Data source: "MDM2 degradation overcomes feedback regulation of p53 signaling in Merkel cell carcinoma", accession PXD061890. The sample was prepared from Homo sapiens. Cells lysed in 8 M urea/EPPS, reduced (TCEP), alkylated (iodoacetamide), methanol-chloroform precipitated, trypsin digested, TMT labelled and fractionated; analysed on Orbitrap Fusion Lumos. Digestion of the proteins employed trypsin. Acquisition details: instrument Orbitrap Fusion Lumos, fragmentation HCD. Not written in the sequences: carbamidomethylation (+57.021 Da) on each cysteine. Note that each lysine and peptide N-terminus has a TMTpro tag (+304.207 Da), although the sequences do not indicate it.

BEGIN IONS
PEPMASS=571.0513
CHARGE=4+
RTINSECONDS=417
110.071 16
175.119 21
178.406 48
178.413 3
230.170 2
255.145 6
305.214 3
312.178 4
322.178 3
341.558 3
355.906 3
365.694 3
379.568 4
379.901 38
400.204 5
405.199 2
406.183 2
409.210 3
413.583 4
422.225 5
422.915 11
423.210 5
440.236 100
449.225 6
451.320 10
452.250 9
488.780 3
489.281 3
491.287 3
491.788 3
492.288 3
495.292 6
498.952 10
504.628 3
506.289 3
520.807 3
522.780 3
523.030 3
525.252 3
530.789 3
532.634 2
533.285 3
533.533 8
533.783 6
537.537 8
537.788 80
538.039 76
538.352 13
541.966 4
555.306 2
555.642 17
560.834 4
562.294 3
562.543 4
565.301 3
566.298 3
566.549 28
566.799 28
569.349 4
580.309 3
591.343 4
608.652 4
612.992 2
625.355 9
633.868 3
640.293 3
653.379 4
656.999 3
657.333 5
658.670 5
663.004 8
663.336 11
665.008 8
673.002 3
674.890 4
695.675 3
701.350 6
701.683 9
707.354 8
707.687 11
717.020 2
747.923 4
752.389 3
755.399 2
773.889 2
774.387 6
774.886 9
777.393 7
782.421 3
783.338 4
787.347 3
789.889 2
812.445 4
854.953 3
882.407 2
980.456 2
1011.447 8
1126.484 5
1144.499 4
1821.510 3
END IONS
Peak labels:
  175.119 y1 +R
  312.178 y2 +H
  440.236 y3 +Q
  787.347 y5 +EW(+31.99)
  1144.499 y8 +EVE
  341.558 b3(3+) +RKE
  569.349 b4(2+) +D
  379.901 b4(3+)
  633.868 b5(2+) +E
  422.915 b5(3+)
  747.923 b7(2+) +VE
  498.952 b7(3+)
  812.445 b8(2+) +E
  541.966 b8(3+)
  422.225 y3-H2O
  423.210 y3-NH3
  640.293 y4-H2O
  1126.484 y8-H2O
  560.834 b4-NH3(2+)
  625.355 b5-NH3(2+)
  674.890 b6-NH3(2+)
  566.549 precursor-H2O(4+)
  566.799 precursor-NH3(4+)
  110.071 imm(H)
  305.214 tag ion
Putative peptide: RKEDEVEEW(+31.99)QHR [0.90]
PTMs: dioxidation on W9; Molecular formula: C85[13C]14H155N25[15N]4O32; Monoisotopic mass: 2280.1744 Da; Bond coverage: 8 of 11; Protein's organism: Homo sapiens; Precursor neutral mass: 2280.176 Da; Stretches of unproven order: R1-E3, V6-E7